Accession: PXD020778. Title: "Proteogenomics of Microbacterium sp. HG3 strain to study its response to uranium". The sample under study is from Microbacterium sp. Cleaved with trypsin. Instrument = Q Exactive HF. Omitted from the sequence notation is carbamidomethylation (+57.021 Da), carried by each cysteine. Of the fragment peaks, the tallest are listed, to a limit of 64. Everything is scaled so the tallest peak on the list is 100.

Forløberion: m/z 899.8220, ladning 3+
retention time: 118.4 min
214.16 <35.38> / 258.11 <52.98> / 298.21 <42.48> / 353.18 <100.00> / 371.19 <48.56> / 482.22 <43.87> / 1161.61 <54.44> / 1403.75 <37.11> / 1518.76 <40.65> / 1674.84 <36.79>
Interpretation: ELQEIIAILGVDELSEEDKIVVSR, weak
Fragment annotation: 1161.61 y10, 1403.75 y12, 1518.76 y13, 1674.84 y15, 371.19 b3, 353.18 b3-H2O, 482.22 b4-H2O, 258.11 internal-QE, 298.21 internal-IIA